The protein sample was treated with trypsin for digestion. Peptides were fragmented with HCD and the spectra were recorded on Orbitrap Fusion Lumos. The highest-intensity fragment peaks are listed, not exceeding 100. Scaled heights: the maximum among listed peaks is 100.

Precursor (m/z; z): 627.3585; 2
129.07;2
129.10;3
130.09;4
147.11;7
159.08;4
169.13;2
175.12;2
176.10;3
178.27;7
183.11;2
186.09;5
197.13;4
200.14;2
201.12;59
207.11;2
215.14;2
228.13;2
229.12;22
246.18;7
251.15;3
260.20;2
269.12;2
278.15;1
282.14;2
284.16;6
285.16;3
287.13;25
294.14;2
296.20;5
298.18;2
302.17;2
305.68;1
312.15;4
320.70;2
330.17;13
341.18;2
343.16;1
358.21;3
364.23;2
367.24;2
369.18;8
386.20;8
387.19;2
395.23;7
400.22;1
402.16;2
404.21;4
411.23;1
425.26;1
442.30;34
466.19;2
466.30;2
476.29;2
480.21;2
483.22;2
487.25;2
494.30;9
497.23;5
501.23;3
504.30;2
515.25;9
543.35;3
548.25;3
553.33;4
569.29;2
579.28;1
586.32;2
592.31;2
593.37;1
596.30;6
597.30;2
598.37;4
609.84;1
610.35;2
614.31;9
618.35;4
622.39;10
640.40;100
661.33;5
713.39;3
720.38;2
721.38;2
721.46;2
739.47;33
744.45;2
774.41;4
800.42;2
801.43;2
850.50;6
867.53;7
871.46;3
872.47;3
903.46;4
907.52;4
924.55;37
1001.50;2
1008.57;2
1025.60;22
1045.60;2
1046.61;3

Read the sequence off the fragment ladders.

The uncharged mass of the precursor at m/z 627.3585 (2+) is 1252.702 Da.

Starting from water plus a proton (19.018), the y series reads from the C-terminus:
y1 147.11: +128.09 = K
y2 246.18: +99.07 = V
y4 442.30: +196.12 = a gap that could be P + V
y5 543.35: +101.05 = T
y6 640.40: +97.05 = P
y7 739.47: +99.07 = V
y8 867.53: +128.06 = Q
y9 924.55: +57.02 = G
y10 1025.60: +101.05 = T
Going from the last y ion to the whole peptide (MH+): 228.11 = a gap that could be D + L/I, or E + V, or M + P

b ladder, read from the N-terminal end, beginning with a proton (1.007):
b2 229.12: +228.11 = a gap that could be D + L/I, or E + V, or M + P
b3 330.17: +101.05 = T
b4 387.19: +57.02 = G
b5 515.25: +128.06 = Q
b6 614.31: +99.06 = V

Sequence with mass gaps: <gap 228.11>TGQVPT<gap 196.12>VK.

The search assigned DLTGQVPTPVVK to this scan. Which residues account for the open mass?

DL weighs 228.111, for the gap of 228.11.
PV weighs 196.121, for the gap of 196.12.
Total: 1252.703 Da calculated, 1252.702 Da from the precursor.

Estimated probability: 0.99
Peak assignments:
y1-H2O	129.10
y1-NH3	130.09
y1	147.11
int. TG	159.08
int. VP-CO	169.13
int. GQ	186.09
int. VP	197.13
int. QV-CO	200.14
a2	201.12
int. LT	215.14
int. QV	228.13
b2	229.12
y2	246.18
int. TGQ-H2O	269.12
int. GQV	285.16
int. TGQ	287.13
int. PVV	296.20
int. VPT	298.18
a3	302.17
b3-H2O	312.15
y6++	320.70
b3	330.17
b4-H2O	369.18
int. TGQV	386.20
b4	387.19
int. VPTP	395.23
int. LTGQ	400.22
y8-H2O++	425.26
y4	442.30
a5	487.25
int. PTPVV	494.30
b5-H2O	497.23
y10-H2O++	504.30
b5	515.25
y5	543.35
a6	586.32
b6-H2O	596.30
b6	614.31
precursor-H2O++	618.35
y6-H2O	622.39
y6	640.40
y7-H2O	721.46
y7	739.47
y8-NH3	850.50
y8	867.53
y9-NH3	907.52
y9	924.55
y10-NH3	1008.57
y10	1025.60